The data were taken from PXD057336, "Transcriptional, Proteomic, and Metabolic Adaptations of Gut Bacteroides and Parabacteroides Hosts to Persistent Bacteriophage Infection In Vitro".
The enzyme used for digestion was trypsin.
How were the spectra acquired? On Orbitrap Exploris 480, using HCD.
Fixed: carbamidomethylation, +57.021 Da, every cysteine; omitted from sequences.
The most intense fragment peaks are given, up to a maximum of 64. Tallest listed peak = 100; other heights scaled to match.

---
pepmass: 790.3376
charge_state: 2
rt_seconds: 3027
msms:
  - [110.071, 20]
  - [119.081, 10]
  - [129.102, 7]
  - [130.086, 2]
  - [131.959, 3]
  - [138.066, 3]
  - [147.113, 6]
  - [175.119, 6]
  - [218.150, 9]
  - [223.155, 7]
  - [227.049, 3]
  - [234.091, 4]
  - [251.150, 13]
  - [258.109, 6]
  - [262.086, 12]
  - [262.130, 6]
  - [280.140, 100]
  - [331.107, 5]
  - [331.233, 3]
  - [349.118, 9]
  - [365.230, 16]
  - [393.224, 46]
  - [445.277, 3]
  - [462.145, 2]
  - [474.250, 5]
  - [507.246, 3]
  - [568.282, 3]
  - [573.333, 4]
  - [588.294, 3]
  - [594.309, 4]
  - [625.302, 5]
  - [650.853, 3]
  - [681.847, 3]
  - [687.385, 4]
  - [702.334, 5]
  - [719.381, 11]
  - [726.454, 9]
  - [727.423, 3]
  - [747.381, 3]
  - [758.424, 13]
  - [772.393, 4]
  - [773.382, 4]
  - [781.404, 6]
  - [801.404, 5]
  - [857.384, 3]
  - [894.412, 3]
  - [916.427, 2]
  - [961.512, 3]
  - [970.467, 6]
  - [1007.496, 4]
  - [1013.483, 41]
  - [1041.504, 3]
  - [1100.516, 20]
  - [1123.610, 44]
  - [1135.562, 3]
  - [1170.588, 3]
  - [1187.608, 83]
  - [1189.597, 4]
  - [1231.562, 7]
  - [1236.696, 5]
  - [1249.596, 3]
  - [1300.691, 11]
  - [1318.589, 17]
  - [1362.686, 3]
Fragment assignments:
ion	m/z
y1 +R	175.119
y4 +PAM	474.250
y5 +N	588.294
y6 +N	702.334
y7 +V	801.404
y8 +D	916.427
y9 +P	1013.483
y9++	507.246
y10 +S	1100.516
y11 +M	1231.562
y12 +S	1318.589
b2 +TC	262.086
b3 +S	349.118
b3-H2O	331.107
b4-H2O	462.145
a2	234.091
Possible identities:
  TCSMSPDVNNPAMR: 0.99
Modified residues: only the fixed ones; Formula: C61H102N20O23S3; Calculated monoisotopic mass: 1578.6589 Da; Error: +1.1 ppm; Explained intensity: 22%; Bonds covered: 10 of 13; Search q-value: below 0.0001; Precursor neutral mass: 1578.661 Da
Likely also present: AAHLPEQM[+15.9949]IQNIAK (2+), giving y1 147.113, y2 218.150, b3 280.140, y3 331.233, b4 393.224, y4 445.277, y5 573.333, b7 747.381, b8 894.412, y8 961.512, b9 1007.496, b10 1135.562, y10 1187.608, b11 1249.596, y11 1300.691, b12 1362.686